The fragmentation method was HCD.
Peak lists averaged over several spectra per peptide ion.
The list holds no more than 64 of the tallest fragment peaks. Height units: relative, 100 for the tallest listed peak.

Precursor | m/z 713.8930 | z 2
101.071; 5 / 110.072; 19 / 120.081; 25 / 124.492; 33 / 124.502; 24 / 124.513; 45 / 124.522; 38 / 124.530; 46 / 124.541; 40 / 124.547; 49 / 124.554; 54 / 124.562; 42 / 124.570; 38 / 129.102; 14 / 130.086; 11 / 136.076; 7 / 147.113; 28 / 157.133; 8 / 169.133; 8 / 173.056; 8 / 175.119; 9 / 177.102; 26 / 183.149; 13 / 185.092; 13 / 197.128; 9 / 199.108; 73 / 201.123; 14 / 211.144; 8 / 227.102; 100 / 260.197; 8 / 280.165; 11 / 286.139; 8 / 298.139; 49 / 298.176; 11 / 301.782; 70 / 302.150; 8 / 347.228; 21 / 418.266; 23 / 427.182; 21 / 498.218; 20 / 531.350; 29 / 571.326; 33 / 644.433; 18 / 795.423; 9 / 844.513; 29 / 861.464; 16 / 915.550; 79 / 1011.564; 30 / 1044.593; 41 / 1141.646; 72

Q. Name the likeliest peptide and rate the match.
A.
  GDIPEAEAILASIK (prob. 0.99)

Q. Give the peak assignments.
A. y1 at 147.113, y2 at 260.197, y3 at 347.228, y4 at 418.266, y5 at 531.350, y6 at 644.433, y8 at 844.513, y9 at 915.550, y10 at 1044.593, y11 at 1141.646, y11²⁺ at 571.326, b2 at 173.056, b3 at 286.139, y1-H2O at 129.102, y1-NH3 at 130.086, PEA internal at 298.139, PEAE internal at 427.182, PEAEA internal at 498.218